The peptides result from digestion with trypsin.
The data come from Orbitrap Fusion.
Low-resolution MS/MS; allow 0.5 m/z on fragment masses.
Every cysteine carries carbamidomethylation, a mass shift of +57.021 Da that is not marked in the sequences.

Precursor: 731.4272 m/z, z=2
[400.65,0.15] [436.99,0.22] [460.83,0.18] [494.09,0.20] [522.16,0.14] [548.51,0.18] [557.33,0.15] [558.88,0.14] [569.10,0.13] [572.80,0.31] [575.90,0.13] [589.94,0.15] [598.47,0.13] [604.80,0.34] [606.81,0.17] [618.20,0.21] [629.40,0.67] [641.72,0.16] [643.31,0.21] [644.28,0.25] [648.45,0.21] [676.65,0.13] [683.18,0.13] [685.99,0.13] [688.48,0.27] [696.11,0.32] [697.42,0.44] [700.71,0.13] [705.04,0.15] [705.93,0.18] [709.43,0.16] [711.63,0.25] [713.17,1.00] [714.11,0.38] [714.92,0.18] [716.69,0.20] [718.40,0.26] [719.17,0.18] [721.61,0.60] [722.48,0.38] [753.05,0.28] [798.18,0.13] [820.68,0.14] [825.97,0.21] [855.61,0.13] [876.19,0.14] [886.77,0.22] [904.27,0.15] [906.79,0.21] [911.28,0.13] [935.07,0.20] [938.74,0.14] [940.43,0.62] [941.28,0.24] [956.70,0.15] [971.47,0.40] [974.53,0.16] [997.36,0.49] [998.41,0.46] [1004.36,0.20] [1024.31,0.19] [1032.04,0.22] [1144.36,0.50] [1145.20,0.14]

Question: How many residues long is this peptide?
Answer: Length: 15 residues.

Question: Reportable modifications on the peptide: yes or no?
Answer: Nope.

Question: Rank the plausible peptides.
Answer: GFIFGPSIALALGAK
Chance of being right: 0.98
Lower-ranked matches: none close

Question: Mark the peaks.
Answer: 643.31 y7; 940.43 y10 +PSI; 997.36 y11 +G; 1144.36 y12 +F; 572.80 y12 2+; 629.40 y13 2+ +I; 522.16 b5; 494.09 a5; 941.28 y10 M+1; 1145.20 y12 M+1

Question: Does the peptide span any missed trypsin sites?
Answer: No site was missed.

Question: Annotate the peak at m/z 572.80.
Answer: The annotation at m/z 572.80 is y12 2+, which stands for the last 12 residues (FGPSIALALGAK), charge 2+.